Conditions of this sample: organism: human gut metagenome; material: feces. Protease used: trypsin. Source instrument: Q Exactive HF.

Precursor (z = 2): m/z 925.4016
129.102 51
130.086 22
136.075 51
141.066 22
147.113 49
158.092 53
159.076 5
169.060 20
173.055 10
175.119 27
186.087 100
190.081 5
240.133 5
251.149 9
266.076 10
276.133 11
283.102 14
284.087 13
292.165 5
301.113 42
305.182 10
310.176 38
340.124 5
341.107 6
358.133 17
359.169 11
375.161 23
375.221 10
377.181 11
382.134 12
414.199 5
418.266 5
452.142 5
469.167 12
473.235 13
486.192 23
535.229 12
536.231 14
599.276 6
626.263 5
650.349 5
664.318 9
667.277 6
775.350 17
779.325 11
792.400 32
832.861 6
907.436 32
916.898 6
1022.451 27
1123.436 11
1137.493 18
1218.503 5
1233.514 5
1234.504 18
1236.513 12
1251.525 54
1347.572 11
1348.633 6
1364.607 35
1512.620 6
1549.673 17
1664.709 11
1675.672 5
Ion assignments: 147.113 y1 +K, 310.176 y2 +Y, 473.235 y3 +Y, 792.400 y5 +RY, 907.436 y6 +D, 1022.451 y7 +D, 1137.493 y8 +D, 1251.525 y9 +N, 626.263 y9(2+), 1364.607 y10 +I, 1549.673 y12 +GQ, 775.350 y12(2+), 1664.709 y13 +D, 832.861 y13(2+), 186.087 b2 +NA, 301.113 b3 +D, 358.133 b4 +G, 486.192 b5 +Q, 599.276 b6 +I, 129.102 y1-H2O, 130.086 y1-NH3, 292.165 y2-H2O, 1233.514 y9-H2O, 1234.504 y9-NH3, 1347.572 y10-NH3, 169.060 b2-NH3, 283.102 b3-H2O, 284.087 b3-NH3, 340.124 b4-H2O, 341.107 b4-NH3, 469.167 b5-NH3, 158.092 a2, 916.898 precursor-NH3(2+), 173.055 int(DG), 414.199 int(DGQI), 136.075 imm(Y)
Ranking:
#1 NADGQINDDDRYYYK [very high, 99%]
Chemical formula: C79H112N22O30
Monoisotopic mass: 1848.7915 Da
Mass error: -1.5 ppm
Intensity explained: 75%
Cleavages seen: 12 of 14
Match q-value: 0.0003
Observed mass: 1848.789 Da